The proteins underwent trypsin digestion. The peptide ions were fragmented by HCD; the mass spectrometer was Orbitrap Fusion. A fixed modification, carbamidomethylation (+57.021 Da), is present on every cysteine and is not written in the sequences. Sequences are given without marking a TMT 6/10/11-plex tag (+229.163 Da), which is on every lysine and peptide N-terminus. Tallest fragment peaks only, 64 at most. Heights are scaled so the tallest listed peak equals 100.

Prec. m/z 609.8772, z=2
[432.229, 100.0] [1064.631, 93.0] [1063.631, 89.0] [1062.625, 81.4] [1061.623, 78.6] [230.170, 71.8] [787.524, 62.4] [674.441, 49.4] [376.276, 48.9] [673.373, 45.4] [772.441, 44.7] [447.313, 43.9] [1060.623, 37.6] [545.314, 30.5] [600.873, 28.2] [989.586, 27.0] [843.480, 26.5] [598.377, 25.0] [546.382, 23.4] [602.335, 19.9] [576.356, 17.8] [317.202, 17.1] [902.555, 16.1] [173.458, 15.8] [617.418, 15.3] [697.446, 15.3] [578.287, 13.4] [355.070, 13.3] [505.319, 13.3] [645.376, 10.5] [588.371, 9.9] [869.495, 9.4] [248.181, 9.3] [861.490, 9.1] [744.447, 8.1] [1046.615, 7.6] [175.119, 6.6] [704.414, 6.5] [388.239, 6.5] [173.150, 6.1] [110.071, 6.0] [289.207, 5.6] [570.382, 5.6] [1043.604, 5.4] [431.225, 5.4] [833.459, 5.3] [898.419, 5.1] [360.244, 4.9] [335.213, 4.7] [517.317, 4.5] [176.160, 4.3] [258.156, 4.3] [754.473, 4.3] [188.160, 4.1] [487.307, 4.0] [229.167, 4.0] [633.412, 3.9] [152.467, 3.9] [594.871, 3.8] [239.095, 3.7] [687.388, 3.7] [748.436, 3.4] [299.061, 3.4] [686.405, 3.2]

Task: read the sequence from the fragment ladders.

Converting the precursor at m/z 609.8772 (2+) to neutral mass gives 1217.740 Da.

y series, C-terminal residue first, counted from water plus a proton (19.018):
y1 376.276: +357.258 = K(+229.16)
y2 447.313: +71.037 = A
y3 546.382: +99.069 = V
y4 617.418: +71.036 = A
y5 674.441: +57.023 = G
y6 787.524: +113.083 = L/I
y7 902.555: +115.031 = D
From the final y ion to the full peptide (MH+): 316.19 = S with the terminal +229.16

From the N-terminus, the b series, with one proton (1.007) as its origin:
b1 317.202: +316.195 = S with the terminal +229.16
b2 432.229: +115.027 = D
b3 545.314: +113.085 = L/I
b4 602.335: +57.021 = G
b5 673.373: +71.038 = A
b6 772.441: +99.068 = V
b7 843.480: +71.039 = A
What is left from the last b ion to MH+ less water: 357.26 = K(+229.16)

The peptide comes out as SDLGAVAK, calculated mass 1217.739 Da. The masses do not tell L from I, so that choice is not read from the ladders.

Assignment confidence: 99%
Assignments: y1 = 376.276, y2 = 447.313, y3 = 546.382, y4 = 617.418, y5 = 674.441, y6 = 787.524, y7 = 902.555, b1 = 317.202, b2 = 432.229, b3 = 545.314, b4 = 602.335, b5 = 673.373, b6 = 772.441, b7 = 843.480, a1 = 289.207, a3 = 517.317, a5 = 645.376, a6 = 744.447, p-H2O^2 = 600.873, whole tag = 230.170
Probable second peptide in the scan: SAPIVGDQEQAEK (3+), giving b2 = 388.239, y2 = 505.319, y3 = 576.356, b4 = 598.377, b5 = 697.446, y4 = 704.414, y5 = 833.459, b7 = 869.495